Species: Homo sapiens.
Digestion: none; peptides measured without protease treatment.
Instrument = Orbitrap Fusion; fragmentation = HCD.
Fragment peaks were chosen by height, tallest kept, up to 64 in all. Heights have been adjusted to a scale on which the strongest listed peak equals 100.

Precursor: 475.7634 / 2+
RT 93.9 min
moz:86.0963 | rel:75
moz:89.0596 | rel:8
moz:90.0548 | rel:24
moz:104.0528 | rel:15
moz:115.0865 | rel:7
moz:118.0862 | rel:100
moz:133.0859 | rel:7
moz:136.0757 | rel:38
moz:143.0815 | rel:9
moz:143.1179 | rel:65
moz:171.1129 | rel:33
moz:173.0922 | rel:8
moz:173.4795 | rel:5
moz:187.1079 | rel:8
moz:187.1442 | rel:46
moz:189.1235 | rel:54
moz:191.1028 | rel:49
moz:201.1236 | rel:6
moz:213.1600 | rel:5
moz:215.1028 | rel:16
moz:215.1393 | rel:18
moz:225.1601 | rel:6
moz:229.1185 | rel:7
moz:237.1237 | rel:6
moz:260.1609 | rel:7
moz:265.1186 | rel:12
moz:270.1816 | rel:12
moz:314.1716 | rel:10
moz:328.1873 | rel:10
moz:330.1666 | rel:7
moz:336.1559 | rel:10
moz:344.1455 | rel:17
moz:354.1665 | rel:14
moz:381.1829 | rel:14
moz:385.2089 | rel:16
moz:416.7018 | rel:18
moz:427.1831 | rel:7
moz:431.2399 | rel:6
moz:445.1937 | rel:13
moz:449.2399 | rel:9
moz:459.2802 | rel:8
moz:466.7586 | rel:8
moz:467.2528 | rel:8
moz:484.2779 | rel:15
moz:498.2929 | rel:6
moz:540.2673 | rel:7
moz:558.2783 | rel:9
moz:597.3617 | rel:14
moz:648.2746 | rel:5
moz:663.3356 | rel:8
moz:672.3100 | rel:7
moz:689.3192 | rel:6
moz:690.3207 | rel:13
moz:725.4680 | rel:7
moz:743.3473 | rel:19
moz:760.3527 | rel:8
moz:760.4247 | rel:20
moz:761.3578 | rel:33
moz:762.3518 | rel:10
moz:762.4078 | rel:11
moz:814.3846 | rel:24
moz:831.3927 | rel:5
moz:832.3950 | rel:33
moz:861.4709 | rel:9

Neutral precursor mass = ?
Neutral mass: 949.512 Da; formula: (m/z − 1.00728) × 2.

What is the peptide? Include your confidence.
GLVDVLYTA
Estimated probability: 99%

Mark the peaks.
- 90.0548: y1
- 191.1028: y2
- 354.1665: y3
- 467.2528: y4
- 171.1129: b2
- 270.1816: b3
- 385.2089: b4
- 484.2779: b5
- 597.3617: b6
- 760.4247: b7
- 861.4709: b8
- 173.0922: y2-H2O
- 336.1559: y3-H2O
- 449.2399: y4-H2O
- 663.3356: y6-H2O
- 762.4078: y7-H2O
- 143.1179: a2
- 466.7586: precursor-H2O²⁺
- 187.1079: VD-CO internal
- 213.1600: LV internal
- 215.1028: VD internal
- 237.1237: YT-CO internal
- 265.1186: YT internal
- 314.1716: VDV internal
- 328.1873: LVD internal
- 86.0963: imm. L/I
- 136.0757: imm. Y
Looks chimeric with: TLDDIMAAV/2 at m/z 474.74, with y1 118.0862, y2 189.1235, b2 215.1393, y3 260.1609, b3 330.1666, b4 445.1937, b5 558.2783, b6 689.3192, b7 760.3527, b8 831.3927